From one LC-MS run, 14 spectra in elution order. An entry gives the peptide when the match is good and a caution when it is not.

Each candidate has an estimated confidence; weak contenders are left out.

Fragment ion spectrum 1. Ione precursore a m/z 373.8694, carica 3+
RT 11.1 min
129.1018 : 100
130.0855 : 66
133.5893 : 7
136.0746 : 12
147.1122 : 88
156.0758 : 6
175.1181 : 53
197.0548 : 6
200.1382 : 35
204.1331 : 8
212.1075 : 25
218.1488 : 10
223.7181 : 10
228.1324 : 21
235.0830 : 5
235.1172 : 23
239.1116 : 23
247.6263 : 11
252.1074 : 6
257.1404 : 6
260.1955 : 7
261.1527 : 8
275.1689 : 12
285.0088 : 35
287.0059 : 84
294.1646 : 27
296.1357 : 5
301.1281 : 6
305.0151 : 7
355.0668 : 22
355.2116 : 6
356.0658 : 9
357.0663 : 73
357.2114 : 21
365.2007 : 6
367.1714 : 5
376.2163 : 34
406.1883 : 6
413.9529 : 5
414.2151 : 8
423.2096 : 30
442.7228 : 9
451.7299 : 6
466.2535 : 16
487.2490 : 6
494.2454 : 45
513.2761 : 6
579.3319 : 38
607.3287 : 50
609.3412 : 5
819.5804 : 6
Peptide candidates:
1) RHEAIHTGAK: 0.99
PTMs: none | Formula: C47H78N18O14 | Monoisotopic mass: 1118.5945 Da | Explained intensity: 59% | Source protein: Myc-associated zinc finger protein (Maz, P56671) | Precursor neutral mass: 1118.586 Da
Peak labels: {"y1-H2O": 129.10, "y1-NH3": 130.09, "y1": 147.11, "y2-H2O": 200.14, "b3++": 212.11, "y2": 218.15, "b4-NH3++": 239.11, "b4++": 247.63, "y5++": 257.14, "y3": 275.17, "b2": 294.16, "int(HTG)": 296.14, "int(HTGA)": 367.17, "y4": 376.22, "b7-H2O++": 414.22, "b3": 423.21, "b8-H2O++": 442.72, "b8++": 451.73, "a4": 466.25, "b9++": 487.25, "b4": 494.25, "y5": 513.28, "a5": 579.33, "b5": 607.33}

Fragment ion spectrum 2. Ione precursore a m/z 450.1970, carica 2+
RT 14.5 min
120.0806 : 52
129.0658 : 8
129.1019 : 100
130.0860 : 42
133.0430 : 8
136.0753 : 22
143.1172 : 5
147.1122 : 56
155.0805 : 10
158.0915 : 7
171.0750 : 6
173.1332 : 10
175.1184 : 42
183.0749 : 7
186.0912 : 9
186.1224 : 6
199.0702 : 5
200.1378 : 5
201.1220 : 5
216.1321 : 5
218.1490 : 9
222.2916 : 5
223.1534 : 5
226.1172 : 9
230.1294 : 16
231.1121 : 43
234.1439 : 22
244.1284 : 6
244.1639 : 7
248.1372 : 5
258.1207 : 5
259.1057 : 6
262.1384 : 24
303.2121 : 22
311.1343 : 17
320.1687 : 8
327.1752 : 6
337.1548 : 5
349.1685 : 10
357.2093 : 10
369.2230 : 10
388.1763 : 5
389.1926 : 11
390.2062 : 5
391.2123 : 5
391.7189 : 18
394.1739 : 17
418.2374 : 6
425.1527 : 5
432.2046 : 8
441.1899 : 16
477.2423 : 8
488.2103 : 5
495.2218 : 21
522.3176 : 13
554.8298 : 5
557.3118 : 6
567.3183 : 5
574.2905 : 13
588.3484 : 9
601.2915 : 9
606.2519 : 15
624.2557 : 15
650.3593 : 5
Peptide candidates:
1) QFETC(+57.02)SK: 0.99
PTMs: carbamidomethylation on C5 | Formula: C37H58N10O14S | Monoisotopic mass: 898.3855 Da | Explained intensity: 42% | Source protein: Dedicator of cytokinesis protein 9 (Dock9, Q8BIK4) | Precursor neutral mass: 898.379 Da
Peak labels: {"F immonium": 120.08, "y1-H2O": 129.10, "y1-NH3": 130.09, "C(cam) immonium": 133.04, "y1": 147.11, "y2-H2O": 216.13, "y2": 234.14, "a2": 248.14, "b2-H2O": 258.12, "b2-NH3": 259.11, "y3": 394.17, "p-H2O++": 441.19, "b4-H2O": 488.21, "y4": 495.22, "y5-H2O": 606.25}

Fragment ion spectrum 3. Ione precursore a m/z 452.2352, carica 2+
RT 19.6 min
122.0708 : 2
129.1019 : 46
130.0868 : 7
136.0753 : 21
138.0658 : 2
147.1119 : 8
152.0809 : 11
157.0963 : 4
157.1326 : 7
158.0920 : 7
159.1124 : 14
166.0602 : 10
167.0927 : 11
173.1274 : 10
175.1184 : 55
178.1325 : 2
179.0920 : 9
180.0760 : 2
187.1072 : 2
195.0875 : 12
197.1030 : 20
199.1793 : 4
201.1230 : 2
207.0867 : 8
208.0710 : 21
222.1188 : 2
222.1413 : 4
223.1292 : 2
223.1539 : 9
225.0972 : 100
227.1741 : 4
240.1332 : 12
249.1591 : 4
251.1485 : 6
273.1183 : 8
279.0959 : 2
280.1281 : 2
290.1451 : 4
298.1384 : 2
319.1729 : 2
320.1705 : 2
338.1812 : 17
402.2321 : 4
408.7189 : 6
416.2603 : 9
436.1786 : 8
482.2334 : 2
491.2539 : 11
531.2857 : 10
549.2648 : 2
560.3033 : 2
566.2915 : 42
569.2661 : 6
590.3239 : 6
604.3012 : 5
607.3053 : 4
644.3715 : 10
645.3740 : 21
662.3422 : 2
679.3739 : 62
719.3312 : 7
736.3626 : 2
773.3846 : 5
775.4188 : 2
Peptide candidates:
1) SHILYDR: 0.99
PTMs: none | Formula: C40H62N12O12 | Monoisotopic mass: 902.4610 Da | Explained intensity: 55% | Source protein: ATPase WRNIP1 (Wrnip1, Q91XU0) | Precursor neutral mass: 902.456 Da
Peak labels: {"Y immonium": 136.08, "y1-NH3": 158.09, "y1": 175.12, "a2": 197.10, "int(IL-CO)": 199.18, "b2-H2O": 207.09, "int(HI-CO)": 223.15, "b2": 225.10, "int(IL)": 227.17, "int(HI)": 251.15, "y2-NH3": 273.12, "int(YD)": 279.10, "y2": 290.15, "b3-H2O": 320.17, "b3": 338.18, "y6++": 408.72, "y3-NH3": 436.18, "y4-NH3": 549.26, "y4": 566.29, "y5-NH3": 662.34, "y5": 679.37}

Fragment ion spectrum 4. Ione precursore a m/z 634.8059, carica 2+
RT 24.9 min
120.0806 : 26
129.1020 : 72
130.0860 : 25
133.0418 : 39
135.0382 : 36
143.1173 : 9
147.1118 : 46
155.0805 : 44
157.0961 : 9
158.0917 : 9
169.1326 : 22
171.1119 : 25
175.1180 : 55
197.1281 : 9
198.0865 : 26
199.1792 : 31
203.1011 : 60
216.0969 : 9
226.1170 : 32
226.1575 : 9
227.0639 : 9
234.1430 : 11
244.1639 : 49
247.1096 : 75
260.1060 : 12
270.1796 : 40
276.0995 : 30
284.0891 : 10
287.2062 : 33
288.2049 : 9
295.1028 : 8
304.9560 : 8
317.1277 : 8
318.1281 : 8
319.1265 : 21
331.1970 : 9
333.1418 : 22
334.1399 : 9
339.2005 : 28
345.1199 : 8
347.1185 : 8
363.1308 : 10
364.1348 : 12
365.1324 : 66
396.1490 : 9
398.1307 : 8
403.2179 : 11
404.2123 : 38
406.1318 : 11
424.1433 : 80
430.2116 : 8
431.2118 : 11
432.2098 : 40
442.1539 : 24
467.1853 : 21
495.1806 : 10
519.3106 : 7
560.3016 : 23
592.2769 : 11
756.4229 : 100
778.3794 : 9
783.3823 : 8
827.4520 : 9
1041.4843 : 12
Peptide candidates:
1) (-17.03)-QDGGTAPVAASSPK: 0.99
PTMs: cyclisation to pyroglutamate on the N-terminus | Formula: C53H85N15O21 | Monoisotopic mass: 1267.6044 Da | Explained intensity: 34% | Source protein: RNA-binding protein 15 (Rbm15, Q0VBL3) | Precursor neutral mass: 1267.597 Da
Peak labels: {"y1-H2O": 129.10, "y1-NH3": 130.09, "y1": 147.11, "int(GGT-H2O)": 198.09, "int(GGT)": 216.10, "b2": 227.06, "y2": 244.16, "b3": 284.09, "y3": 331.20, "int(APVA)": 339.20, "b5-H2O": 424.14, "b5": 442.15, "b6-H2O": 495.18, "y6": 560.30, "y8": 756.42, "y9": 827.45}

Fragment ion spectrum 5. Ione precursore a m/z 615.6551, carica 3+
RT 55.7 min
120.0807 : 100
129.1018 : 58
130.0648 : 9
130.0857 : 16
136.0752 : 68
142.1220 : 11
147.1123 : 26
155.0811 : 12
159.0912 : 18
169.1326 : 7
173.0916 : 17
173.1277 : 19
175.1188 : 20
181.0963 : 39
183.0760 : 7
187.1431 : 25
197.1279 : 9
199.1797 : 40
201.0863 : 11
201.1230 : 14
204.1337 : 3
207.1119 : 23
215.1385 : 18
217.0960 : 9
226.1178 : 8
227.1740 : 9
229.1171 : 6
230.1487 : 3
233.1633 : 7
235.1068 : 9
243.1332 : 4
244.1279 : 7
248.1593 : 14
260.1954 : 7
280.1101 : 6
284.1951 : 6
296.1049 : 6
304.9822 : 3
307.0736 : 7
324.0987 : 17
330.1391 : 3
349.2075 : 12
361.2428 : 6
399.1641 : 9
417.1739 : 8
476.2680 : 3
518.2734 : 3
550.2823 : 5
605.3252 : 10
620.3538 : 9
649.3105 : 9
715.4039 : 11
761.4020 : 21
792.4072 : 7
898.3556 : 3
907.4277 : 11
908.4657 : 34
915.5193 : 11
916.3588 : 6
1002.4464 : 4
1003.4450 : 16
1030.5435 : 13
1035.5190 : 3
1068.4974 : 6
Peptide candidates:
1) LTLDGDTVDSITPDKVR: 0.90
PTMs: none | Formula: C78H133N21O30 | Monoisotopic mass: 1843.9527 Da | Explained intensity: 12% | Source protein: Phospholipase DDHD1 (Ddhd1, Q80YA3) | Precursor neutral mass: 1843.943 Da
Peak labels: {"y1": 175.12, "a2": 187.14, "b2-H2O": 197.13, "b2": 215.14, "y6": 715.40, "y8": 915.52, "y9": 1030.54}
Probably mixed in: YC(+57.02)FGVEDTLK (2+), giving y1 147.11, y2 260.20, b2 324.10, y3 361.24, y4 476.27, y7 761.40, y8 908.47, y9 1068.50

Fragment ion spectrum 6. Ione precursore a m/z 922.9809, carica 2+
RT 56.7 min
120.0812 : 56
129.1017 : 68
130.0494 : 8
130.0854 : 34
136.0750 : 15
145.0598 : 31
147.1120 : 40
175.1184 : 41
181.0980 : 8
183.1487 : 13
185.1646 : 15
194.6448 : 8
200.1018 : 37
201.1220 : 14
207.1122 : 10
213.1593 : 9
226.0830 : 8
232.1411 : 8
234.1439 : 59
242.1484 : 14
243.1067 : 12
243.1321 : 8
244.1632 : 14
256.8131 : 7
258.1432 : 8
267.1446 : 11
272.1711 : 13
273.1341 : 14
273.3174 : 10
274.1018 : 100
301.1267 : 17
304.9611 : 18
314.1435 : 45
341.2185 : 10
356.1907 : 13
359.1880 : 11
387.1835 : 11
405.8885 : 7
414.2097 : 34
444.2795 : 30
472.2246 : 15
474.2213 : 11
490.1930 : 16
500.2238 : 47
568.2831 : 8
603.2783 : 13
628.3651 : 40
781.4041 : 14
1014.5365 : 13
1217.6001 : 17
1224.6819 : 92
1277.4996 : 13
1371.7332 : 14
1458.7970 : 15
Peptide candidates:
1) SGEISFPIKEEPSPISK: 0.99
PTMs: none | Formula: C83H133N19O28 | Monoisotopic mass: 1843.9567 Da | Explained intensity: 56% | Source protein: Myocardin-related transcription factor B (Mrtfb, P59759) | Precursor neutral mass: 1843.947 Da
Peak labels: {"F immonium": 120.08, "y1-H2O": 129.10, "y1-NH3": 130.09, "b2": 145.06, "y1": 147.11, "int(IS)": 201.12, "y2": 234.14, "int(EI)": 243.13, "int(KE)": 258.14, "b3": 274.10, "a4": 359.19, "b4": 387.18, "y4": 444.28, "b5": 474.22, "b6-H2O": 603.28, "y6": 628.37, "y9": 1014.54, "b11": 1217.60, "y11": 1224.68, "y12": 1371.73, "y13": 1458.80}

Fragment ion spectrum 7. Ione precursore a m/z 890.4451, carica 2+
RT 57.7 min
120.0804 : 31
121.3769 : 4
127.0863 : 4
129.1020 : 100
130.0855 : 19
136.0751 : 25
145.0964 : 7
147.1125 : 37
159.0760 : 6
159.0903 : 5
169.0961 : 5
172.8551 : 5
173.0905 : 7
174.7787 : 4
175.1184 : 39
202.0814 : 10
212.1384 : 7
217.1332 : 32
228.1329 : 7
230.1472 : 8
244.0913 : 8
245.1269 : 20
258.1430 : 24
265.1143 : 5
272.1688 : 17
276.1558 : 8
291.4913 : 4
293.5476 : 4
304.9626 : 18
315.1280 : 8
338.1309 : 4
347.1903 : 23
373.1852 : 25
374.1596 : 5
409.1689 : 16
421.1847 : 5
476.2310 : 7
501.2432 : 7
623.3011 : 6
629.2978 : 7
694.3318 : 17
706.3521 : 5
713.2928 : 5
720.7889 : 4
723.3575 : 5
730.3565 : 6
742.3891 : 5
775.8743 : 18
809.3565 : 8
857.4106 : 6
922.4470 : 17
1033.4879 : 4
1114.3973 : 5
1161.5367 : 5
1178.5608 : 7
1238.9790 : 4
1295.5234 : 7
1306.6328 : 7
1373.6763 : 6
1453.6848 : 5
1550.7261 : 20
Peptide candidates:
1) TKPFQQQLDAFEAEK: 0.99
PTMs: none | Formula: C80H122N20O26 | Monoisotopic mass: 1778.8839 Da | Explained intensity: 55% | Source protein: Hyaluronan mediated motility receptor (Hmmr, Q00547) | Precursor neutral mass: 1778.876 Da
Peak labels: {"F immonium": 120.08, "y1-H2O": 129.10, "y1-NH3": 130.09, "y1": 147.11, "b2-H2O": 212.14, "b2": 230.15, "y2-H2O": 258.14, "y2": 276.16, "y3": 347.19, "int(PFQ)": 373.19, "y4": 476.23, "int(PFQQ)": 501.24, "y5": 623.30, "int(PFQQQ)": 629.30, "y6": 694.33, "y13++": 775.87, "y7": 809.36, "y8": 922.45, "y9-NH3": 1033.49, "y10-NH3": 1161.54, "y10": 1178.56, "y11": 1306.63, "y12": 1453.68, "y13": 1550.73}

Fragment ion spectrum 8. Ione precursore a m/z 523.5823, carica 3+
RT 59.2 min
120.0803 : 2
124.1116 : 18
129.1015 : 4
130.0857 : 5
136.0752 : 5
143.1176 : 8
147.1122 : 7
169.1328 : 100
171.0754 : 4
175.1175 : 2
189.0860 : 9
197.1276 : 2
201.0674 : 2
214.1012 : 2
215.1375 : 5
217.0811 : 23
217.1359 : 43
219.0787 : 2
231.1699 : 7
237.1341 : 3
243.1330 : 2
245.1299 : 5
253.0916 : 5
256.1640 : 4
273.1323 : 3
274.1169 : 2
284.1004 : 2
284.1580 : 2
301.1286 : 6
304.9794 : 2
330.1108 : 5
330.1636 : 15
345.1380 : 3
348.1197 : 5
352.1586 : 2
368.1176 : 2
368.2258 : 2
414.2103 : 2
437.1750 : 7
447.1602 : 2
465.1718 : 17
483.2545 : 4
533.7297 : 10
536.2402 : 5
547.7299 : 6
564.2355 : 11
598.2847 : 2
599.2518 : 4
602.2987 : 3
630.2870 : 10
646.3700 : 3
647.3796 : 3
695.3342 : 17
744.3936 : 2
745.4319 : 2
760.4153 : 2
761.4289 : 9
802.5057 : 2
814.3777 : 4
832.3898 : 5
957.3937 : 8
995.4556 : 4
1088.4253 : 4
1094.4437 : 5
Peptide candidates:
1) LMSELYHPDDHVL: 0.99
PTMs: none | Formula: C70H105N17O22S | Monoisotopic mass: 1567.7341 Da | Explained intensity: 33% | Source protein: Translation initiation factor eIF2B subunit beta (Eif2b2, Q99LD9) | Precursor neutral mass: 1567.725 Da
Peak labels: {"Y immonium": 136.08, "a2": 217.14, "y2": 231.17, "b2": 245.13, "int(MSE-H2O)": 330.11, "int(SEL)": 330.16, "int(MSE)": 348.12, "int(DHV)": 352.16, "int(DDH)": 368.12, "y3": 368.23, "int(LYH)": 414.21, "int(HPDD)": 465.17, "y4": 483.25, "int(PDDHV)": 564.24, "y5": 598.28, "y6": 695.33, "y7-H2O": 814.38, "y7": 832.39, "y8": 995.46}

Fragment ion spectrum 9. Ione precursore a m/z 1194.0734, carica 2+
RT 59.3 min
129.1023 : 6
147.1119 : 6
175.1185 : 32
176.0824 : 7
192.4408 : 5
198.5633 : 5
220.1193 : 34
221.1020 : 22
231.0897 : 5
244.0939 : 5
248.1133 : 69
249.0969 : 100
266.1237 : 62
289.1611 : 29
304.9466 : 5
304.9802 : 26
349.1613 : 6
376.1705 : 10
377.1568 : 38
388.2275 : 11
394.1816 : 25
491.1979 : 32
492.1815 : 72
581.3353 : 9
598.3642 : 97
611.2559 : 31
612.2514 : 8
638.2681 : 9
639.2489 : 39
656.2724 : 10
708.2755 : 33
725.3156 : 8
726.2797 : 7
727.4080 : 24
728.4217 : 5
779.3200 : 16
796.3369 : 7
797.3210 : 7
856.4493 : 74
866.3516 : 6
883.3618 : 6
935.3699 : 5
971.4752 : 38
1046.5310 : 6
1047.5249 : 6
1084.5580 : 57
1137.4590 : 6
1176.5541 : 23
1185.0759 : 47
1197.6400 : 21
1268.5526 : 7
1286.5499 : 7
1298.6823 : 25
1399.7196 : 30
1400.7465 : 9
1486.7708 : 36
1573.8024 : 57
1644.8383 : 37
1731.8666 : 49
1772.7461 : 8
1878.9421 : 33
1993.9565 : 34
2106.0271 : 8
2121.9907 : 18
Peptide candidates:
1) QHQDFSASSTTILDEEPIVNR: 0.99
PTMs: none | Formula: C101H159N29O38 | Monoisotopic mass: 2386.1401 Da | Explained intensity: 78% | Source protein: U4/U6.U5 tri-snRNP-associated protein 1 (Sart1, Q9Z315) | Precursor neutral mass: 2386.132 Da
Peak labels: {"y1": 175.12, "int(QD)": 244.09, "b2-H2O": 248.11, "b2-NH3": 249.10, "b2": 266.12, "y2": 289.16, "b3-H2O": 376.17, "b3-NH3": 377.16, "y3": 388.23, "b3": 394.18, "b4-H2O": 491.20, "b4-NH3": 492.18, "y5-NH3": 581.34, "y5": 598.36, "b5-H2O": 638.27, "b5-NH3": 639.25, "b5": 656.27, "b6-NH3": 726.28, "y6": 727.41, "b7-H2O": 796.34, "b7-NH3": 797.32, "y7": 856.45, "b8-H2O": 883.36, "y8": 971.48, "y9": 1084.56, "p-H2O++": 1185.08, "y10": 1197.64, "b12-NH3": 1286.55, "y11": 1298.68, "y13": 1486.77, "y14": 1573.80, "y15": 1644.84, "y16": 1731.87, "b16-NH3": 1772.75, "y17": 1878.94, "y18": 1993.96}

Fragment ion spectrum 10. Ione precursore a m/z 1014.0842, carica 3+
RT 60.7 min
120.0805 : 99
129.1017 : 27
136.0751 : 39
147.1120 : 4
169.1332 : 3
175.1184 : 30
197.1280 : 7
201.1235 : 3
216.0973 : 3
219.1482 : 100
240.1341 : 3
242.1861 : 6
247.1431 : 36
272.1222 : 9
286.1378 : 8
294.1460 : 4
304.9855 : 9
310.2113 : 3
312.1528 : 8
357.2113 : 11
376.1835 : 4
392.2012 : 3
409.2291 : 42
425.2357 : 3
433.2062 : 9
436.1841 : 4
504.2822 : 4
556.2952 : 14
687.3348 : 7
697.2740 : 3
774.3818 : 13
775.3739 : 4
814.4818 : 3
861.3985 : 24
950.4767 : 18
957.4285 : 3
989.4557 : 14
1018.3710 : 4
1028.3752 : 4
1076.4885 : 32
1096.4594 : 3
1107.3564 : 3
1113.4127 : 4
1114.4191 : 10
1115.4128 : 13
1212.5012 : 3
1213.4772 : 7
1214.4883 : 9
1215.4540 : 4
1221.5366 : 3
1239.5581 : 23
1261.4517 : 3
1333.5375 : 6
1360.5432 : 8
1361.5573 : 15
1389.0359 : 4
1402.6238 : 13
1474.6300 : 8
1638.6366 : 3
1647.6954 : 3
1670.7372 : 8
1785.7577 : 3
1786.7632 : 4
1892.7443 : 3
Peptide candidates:
1) FVEGVDSDYHDENMYYSQSSMFPHR: 0.99
PTMs: none | Formula: C133H182N34O45S2 | Monoisotopic mass: 3039.2440 Da | Explained intensity: 67% | Source protein: CCR4-NOT transcription complex subunit 2 (Cnot2, Q8C5L3) | Precursor neutral mass: 3039.231 Da
Peak labels: {"F immonium": 120.08, "Y immonium": 136.08, "y1": 175.12, "int(SQ)": 216.10, "a2": 219.15, "b2": 247.14, "int(GVD)": 272.12, "int(VEG)": 286.14, "b3": 376.18, "y3-NH3": 392.20, "y3": 409.23, "b4": 433.21, "y4": 556.30, "y5": 687.33, "b12++": 697.27, "y7": 861.40, "y8": 989.46, "y9": 1076.49, "y17++": 1096.46, "y10-H2O": 1221.54, "y10": 1239.56, "y23-NH3++": 1389.04, "y11": 1402.62, "b14": 1638.64, "y13": 1647.70}

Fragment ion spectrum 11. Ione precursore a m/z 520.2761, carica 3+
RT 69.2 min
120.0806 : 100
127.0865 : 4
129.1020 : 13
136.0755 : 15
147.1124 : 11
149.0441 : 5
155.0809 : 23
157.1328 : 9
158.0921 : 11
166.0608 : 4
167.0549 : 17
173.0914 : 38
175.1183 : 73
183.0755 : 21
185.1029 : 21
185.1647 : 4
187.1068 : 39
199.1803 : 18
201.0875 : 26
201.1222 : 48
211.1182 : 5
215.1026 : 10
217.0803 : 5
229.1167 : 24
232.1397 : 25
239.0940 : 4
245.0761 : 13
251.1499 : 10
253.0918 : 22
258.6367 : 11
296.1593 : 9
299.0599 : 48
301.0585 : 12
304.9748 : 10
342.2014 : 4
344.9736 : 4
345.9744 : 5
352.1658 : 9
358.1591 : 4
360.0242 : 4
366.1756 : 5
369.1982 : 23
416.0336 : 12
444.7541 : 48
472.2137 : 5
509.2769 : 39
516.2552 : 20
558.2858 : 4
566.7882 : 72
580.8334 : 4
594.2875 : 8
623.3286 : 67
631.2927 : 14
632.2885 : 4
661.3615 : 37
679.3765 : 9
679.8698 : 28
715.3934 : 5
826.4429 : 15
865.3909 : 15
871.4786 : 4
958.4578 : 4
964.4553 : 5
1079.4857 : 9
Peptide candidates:
1) EALLDEARPLFER: 0.99
PTMs: none | Formula: C69H111N19O22 | Monoisotopic mass: 1557.8151 Da | Explained intensity: 57% | Precursor neutral mass: 1557.806 Da
Peak labels: {"F immonium": 120.08, "y1-NH3": 158.09, "a2": 173.09, "y1": 175.12, "b2-H2O": 183.08, "b2": 201.09, "int(LD-CO)": 201.12, "int(DE-CO)": 217.08, "int(LD)": 229.12, "int(DE)": 245.08, "b3-H2O": 296.16, "int(LLD)": 342.20, "int(LDE)": 358.16, "y7++": 444.75, "int(DEAR)": 472.21, "y8++": 509.28, "y9-NH3++": 558.29, "y9++": 566.79, "y10++": 623.33, "y5": 661.36, "y11++": 679.87, "y12++": 715.39, "y7-NH3": 871.48}

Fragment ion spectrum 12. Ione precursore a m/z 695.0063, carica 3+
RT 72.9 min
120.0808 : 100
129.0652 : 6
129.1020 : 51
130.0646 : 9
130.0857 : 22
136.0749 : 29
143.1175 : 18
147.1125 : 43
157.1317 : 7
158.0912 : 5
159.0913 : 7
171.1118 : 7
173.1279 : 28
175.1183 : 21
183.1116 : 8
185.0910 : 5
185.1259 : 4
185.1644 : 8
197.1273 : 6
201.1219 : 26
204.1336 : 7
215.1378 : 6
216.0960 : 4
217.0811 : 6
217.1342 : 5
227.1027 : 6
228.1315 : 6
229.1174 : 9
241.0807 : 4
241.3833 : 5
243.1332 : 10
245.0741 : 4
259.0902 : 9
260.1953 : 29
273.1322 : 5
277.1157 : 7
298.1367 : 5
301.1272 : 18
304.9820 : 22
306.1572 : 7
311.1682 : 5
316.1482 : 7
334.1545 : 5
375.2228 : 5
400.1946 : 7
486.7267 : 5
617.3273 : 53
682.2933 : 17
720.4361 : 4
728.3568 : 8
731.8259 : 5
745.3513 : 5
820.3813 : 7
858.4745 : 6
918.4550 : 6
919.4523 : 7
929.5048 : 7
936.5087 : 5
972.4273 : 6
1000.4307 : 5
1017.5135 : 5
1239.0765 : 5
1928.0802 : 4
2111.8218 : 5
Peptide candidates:
1) LSDFDREHFSEVFVDLK: 0.99
PTMs: none | Formula: C95H139N23O30 | Monoisotopic mass: 2082.0058 Da | Explained intensity: 46% | Source protein: 5'-3' exoribonuclease 1 (Xrn1, P97789) | Precursor neutral mass: 2081.997 Da
Peak labels: {"F immonium": 120.08, "y1-H2O": 129.10, "y1-NH3": 130.09, "y1": 147.11, "a2": 173.13, "b2-H2O": 183.11, "b2": 201.12, "y2": 260.20, "b3-H2O": 298.14, "b3": 316.15, "y3": 375.22, "b11++": 682.29, "y6": 720.44, "b12++": 731.83, "y8": 936.51, "b8": 1000.43}

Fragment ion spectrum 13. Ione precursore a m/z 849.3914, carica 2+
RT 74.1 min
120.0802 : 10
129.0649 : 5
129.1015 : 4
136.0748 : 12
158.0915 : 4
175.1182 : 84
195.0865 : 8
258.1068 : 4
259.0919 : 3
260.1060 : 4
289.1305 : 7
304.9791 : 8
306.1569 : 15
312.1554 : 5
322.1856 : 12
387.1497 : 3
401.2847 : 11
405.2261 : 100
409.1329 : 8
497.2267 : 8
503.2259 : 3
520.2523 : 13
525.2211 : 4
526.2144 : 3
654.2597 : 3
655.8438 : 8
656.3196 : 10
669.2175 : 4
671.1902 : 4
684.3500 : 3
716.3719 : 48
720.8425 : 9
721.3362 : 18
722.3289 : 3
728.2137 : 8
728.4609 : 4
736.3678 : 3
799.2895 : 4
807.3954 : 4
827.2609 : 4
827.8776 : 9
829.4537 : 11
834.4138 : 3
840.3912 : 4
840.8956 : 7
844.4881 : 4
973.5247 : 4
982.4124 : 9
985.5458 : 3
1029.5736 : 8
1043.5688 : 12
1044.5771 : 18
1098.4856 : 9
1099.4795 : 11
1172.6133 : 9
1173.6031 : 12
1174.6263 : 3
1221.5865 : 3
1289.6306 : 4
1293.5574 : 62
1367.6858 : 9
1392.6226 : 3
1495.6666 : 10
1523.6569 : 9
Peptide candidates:
1) DM(+15.99)SQISVSQATEVMR: 0.25
2) something else: 0.75
Precursor neutral mass: 1696.768 Da
Peak labels: {"y1-NH3": 158.09, "y1": 175.12, "y2-NH3": 289.13, "y2": 306.16, "y3": 405.23, "y7": 834.41, "p-H2O++": 840.39, "p-H2O++ M+1": 840.90, "b12": 1293.56, "b13": 1392.62, "a14": 1495.67, "b14": 1523.66}

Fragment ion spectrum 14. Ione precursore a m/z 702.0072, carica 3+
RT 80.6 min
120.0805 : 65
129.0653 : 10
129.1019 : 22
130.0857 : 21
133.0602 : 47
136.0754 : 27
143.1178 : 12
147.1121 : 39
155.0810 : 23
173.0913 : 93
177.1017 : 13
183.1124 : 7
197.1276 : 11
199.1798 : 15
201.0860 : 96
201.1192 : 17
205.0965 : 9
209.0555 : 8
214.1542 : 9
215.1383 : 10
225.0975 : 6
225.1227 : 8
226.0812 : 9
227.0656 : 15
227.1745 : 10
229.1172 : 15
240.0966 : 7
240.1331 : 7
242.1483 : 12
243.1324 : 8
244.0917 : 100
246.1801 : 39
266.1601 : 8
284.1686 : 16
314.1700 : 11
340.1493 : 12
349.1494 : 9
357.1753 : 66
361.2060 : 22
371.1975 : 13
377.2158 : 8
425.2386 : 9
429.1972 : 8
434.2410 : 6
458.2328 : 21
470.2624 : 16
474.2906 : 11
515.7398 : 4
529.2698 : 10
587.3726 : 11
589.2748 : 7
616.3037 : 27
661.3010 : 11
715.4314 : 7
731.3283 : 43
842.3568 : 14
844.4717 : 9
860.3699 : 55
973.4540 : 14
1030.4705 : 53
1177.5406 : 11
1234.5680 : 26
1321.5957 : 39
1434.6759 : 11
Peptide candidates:
1) AELDQLLSGFGLEDSASSHK: 0.99
PTMs: none | Formula: C90H142N24O34 | Monoisotopic mass: 2103.0120 Da | Explained intensity: 74% | Source protein: Tensin-3 (Tns3, Q5SSZ5) | Precursor neutral mass: 2103.000 Da
Peak labels: {"F immonium": 120.08, "y1-H2O": 129.10, "y1-NH3": 130.09, "y1": 147.11, "a2": 173.09, "y3-H2O++": 177.10, "int(LL-CO)": 199.18, "b2": 201.09, "int(GF)": 205.10, "int(QL-CO)": 214.15, "int(EL-CO)": 215.14, "int(SH)": 225.10, "int(EL-H2O)": 225.12, "int(LL)": 227.17, "int(LD)": 229.12, "int(QL)": 242.15, "int(EL)": 243.13, "int(DQ)": 244.09, "y2-H2O": 266.16, "y2": 284.17, "b3": 314.17, "int(SGFG)": 349.15, "int(LDQ)": 357.18, "y3": 371.20, "b4": 429.20, "y4": 458.23, "y10++": 515.74, "y5": 529.27, "y11++": 589.27, "y6": 616.30, "y13++": 661.30, "y7": 731.33, "y8-H2O": 842.36, "y8": 860.37, "y9": 973.45, "y10": 1030.47, "y11": 1177.54, "y12": 1234.57, "y13": 1321.60, "y14": 1434.68}

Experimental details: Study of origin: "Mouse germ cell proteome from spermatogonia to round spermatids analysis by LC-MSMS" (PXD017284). This sample is of Mus musculus origin. Sample details: material: male germ cells; fraction: fraction 1. The proteins were cleaved with trypsin. Instrument and fragmentation method: Q Exactive HF, HCD.